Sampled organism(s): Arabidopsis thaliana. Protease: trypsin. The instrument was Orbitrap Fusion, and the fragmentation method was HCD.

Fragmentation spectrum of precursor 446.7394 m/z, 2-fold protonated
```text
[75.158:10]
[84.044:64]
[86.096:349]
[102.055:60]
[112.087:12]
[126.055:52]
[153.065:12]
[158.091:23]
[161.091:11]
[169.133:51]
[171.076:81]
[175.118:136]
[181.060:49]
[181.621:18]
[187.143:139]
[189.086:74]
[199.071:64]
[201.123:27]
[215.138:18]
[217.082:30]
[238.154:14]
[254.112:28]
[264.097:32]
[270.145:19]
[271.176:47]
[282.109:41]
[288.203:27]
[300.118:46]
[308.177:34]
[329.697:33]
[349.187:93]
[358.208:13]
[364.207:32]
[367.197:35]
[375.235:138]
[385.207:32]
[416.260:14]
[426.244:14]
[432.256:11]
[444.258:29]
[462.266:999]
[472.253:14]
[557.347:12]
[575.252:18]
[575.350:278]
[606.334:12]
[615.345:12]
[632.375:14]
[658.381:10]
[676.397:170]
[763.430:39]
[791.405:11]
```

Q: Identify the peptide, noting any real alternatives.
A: ESTISSLR
Probability correct: 99%

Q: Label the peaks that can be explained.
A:
m/z 175.118: y1+
m/z 288.203: y2+
m/z 375.235: y3+
m/z 462.266: y4+
m/z 575.350: y5+
m/z 676.397: y6+
m/z 763.430: y7+
m/z 217.082: b2+
m/z 158.091: y1-NH3+
m/z 271.176: y2-NH3+
m/z 358.208: y3-NH3+
m/z 444.258: y4-H2O+
m/z 658.381: y6-H2O+
m/z 329.697: y6-H2O++
m/z 199.071: b2-H2O+
m/z 300.118: b3-H2O+
m/z 102.055: a1+
m/z 189.086: a2+
m/z 187.143: internal TI-CO
m/z 201.123: internal IS
m/z 215.138: internal TI
m/z 84.044: imm. E-H2O
m/z 86.096: imm. L/I
m/z 112.087: imm. R-NH3

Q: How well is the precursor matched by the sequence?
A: m/z calculated: 446.7404. Resulting error: -2.1 ppm.